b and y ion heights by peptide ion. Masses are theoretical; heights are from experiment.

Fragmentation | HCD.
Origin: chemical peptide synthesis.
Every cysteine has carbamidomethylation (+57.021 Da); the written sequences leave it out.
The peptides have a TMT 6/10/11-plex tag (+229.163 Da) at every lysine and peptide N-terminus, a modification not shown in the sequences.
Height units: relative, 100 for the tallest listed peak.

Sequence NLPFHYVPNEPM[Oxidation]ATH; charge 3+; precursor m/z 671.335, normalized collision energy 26
(419.742 100) b5++ / (501.274 100) b6++ / (550.808 57) b7++ / (912.388 43) y8 / (701.418 27) b4 /
(156.077 16) y1 / (572.250 12) y5 / (456.698 11) y8++ / (720.877 8) b10++ / (1011.456 7) y9 /
(457.297 6) b2 / (838.477 6) b5 / (1100.609 6) b7 / (257.124 5) y2 / (656.293 3) y11++ /
(1174.520 3) y10 / (328.162 2) y3 / (506.232 2) y9++ / (815.335 2) y7 / (842.921 2) b12++ /
(928.964 2) b14++ / (1001.541 2) b6 / (701.292 1) y6 / (878.440 1) b13++

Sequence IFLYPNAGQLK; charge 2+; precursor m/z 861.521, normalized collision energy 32
(956.573 100) y7 / (766.470 68) b4 / (603.407 61) b3 / (343.254 39) b1 / (490.323 35) b2 /
(1119.636 30) y8 / (1379.788 23) y10 / (376.276 22) y1 / (1232.720 13) y9 / (674.440 12) y4 /
(489.360 11) y2 / (1233.683 8) b9 / (745.477 7) y5 / (478.790 6) y7++ / (859.520 6) y6 /
(560.322 4) y8++ / (617.418 4) y3 / (977.566 4) b6 / (1048.603 4) b7 / (1346.767 4) b10 /
(1105.624 2) b8

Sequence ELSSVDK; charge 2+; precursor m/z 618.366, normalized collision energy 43
(376.276 100) y1 / (359.213 91) b1 / (472.297 35) b2 / (860.456 35) b6 / (491.303 30) y2 /
(559.329 26) b3 / (646.361 26) b4 / (877.519 24) y6 / (764.435 23) y5 / (590.371 17) y3 /
(677.403 15) y4 / (745.429 15) b5

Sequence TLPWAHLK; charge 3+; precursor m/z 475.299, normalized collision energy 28
(489.360 100) y2 / (313.713 93) y3++ / (798.471 69) b5 / (376.276 64) y1 / (468.269 63) b6++ /
(444.302 40) b2 / (626.419 33) y3 / (727.434 27) b4 / (349.232 20) y4++ / (524.811 12) b7++ /
(697.456 10) y4 / (490.798 8) y6++ / (331.218 4) b1 / (541.355 3) b3 / (547.340 2) y7++ /
(883.535 2) y5 / (935.530 1) b6

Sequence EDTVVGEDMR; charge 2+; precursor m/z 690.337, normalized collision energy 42
(306.159 100) y2 / (175.119 36) y1 / (474.240 29) b2 / (575.287 22) b3 / (674.356 22) b4 /
(906.435 9) y8 / (773.424 7) b5 / (359.213 6) b1 / (1074.515 6) b8 / (421.186 5) y3 /
(706.319 3) y6 / (830.446 3) b6 / (607.250 2) y5 / (805.387 2) y7 / (959.488 2) b7 /
(1021.462 2) y9

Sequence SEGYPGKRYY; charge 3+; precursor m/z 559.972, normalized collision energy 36
(503.266 100) b3 / (666.330 81) b4 / (616.835 44) y8++ / (446.245 32) b2 / (506.793 27) y6++ /
(681.356 27) y9++ / (589.335 21) b7++ / (1012.578 20) y6 / (317.202 12) b1 / (588.324 8) y7++ /
(345.145 6) y2 / (182.081 5) y1 / (501.246 5) y3 / (820.404 5) b6 / (915.525 3) y5 /
(1232.662 3) y8 / (458.266 2) y5++ / (1175.641 2) y7

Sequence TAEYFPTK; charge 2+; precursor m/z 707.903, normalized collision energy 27
(574.376 100) y3 / (841.429 60) b5 / (531.298 55) b3 / (694.361 52) b4 / (721.445 45) y4 /
(884.508 35) y5 / (331.218 25) b1 / (376.276 22) y1 / (402.255 20) b2 / (1084.588 20) y7 /
(1013.551 14) y6 / (1039.530 7) b7 / (477.323 2) y2

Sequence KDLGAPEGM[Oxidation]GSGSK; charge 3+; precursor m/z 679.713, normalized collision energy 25
(547.771 100) y9++ / (472.302 77) b5++ / (351.731 64) b2++ / (943.598 64) b5 / (585.350 55) b7++ /
(687.379 39) b9++ / (664.383 37) y5 / (759.405 29) b11++ / (1094.535 27) y9 / (868.440 24) y7 /
(520.329 21) y3 / (1335.678 19) y12 / (613.861 17) b8++ / (715.889 16) b10++ / (408.273 13) b3++ /
(607.361 12) y4 / (436.784 10) b4++ / (520.829 9) b6++ / (583.290 8) y10++ / (1169.693 8) b7 /
(376.276 7) y1 / (463.308 7) y2 / (787.916 7) b12++ / (872.561 7) b4 / (434.723 6) y7++ /
(811.418 6) y6 / (831.432 6) b13++ / (1222.594 6) y11 / (997.482 5) y8 / (294.218 4) b1++ /
(611.800 4) y11++ / (1226.714 4) b8 / (406.213 2) y6++

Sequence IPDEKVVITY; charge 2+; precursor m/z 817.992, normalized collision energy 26
(676.931 100) b8++ / (1292.730 76) y9 / (343.254 72) b1 / (620.389 63) b7++ / (727.455 56) b9++ /
(555.334 22) b3 / (1080.650 18) y7 / (570.855 17) b6++ / (646.869 8) y9++ / (521.321 4) b5++ /
(951.608 4) y6 / (283.129 3) y2 / (684.377 3) b4 / (1140.703 2) b6 / (1195.677 2) y8 /
(396.213 1) y3

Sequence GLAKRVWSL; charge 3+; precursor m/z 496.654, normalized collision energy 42
(414.789 100) b4++ / (400.276 87) b2 / (132.102 47) y1 / (219.134 45) y2 / (287.192 42) b1 /
(471.313 26) b3 / (544.843 21) y7++ / (601.385 21) y8++ / (492.840 11) b5++ / (542.374 11) b6++ /
(405.213 5) y3 / (509.324 5) y6++ / (660.383 5) y5

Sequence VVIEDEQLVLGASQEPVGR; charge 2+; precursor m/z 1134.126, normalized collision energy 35
(329.239 100) b1 / (428.307 78) b2 / (785.461 65) b5 / (1482.791 61) y14 / (1042.562 53) b7 /
(428.262 49) y4 / (900.453 47) y9 / (1155.646 47) b8 / (541.391 45) b3 / (1013.537 45) y10 /
(1839.990 43) b15 / (1254.714 41) b9 / (1939.013 37) y18 / (1112.606 35) y11 / (670.434 33) b4 /
(1597.818 33) y15 / (1726.861 33) y16 / (914.503 29) b6 / (1225.690 25) y12 / (1353.749 24) y13 /
(1367.798 18) b10 / (772.395 16) y7 / (175.119 14) y1 / (843.432 12) y8 / (557.304 10) y5 /
(232.140 8) y2 / (685.363 8) y6 / (1424.820 8) b11 / (1495.857 6) b12 / (1582.889 2) b13

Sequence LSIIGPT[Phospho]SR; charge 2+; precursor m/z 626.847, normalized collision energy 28
(262.151 100) y2 / (656.454 31) b4 / (343.254 26) b1 / (175.119 21) y1 / (543.370 20) b3 /
(713.476 16) b5 / (430.286 9) b2 / (597.239 9) y5 / (910.439 4) y8 / (991.543 4) b7 /
(710.323 3) y6 / (540.218 2) y4

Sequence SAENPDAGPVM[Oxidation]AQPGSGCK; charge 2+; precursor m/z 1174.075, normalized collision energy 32
(834.434 100) y6 / (843.405 51) b6 / (631.325 44) b4 / (517.282 24) b3 / (914.442 21) b7 /
(971.463 14) b8 / (593.328 11) y3 / (1167.584 10) b10 / (376.276 9) y1 / (388.239 8) b2 /
(962.493 8) y7 / (1033.530 8) y8 / (317.202 5) b1 / (536.306 5) y2 / (680.360 5) y4 /
(858.916 5) y15++ / (728.378 4) b5 / (1513.715 4) b13 / (737.381 3) y5 / (1180.565 3) y9 /
(1376.686 3) y11 / (1433.708 3) y12 / (1504.745 3) y13 / (1385.657 2) b12 / (1716.825 1) y15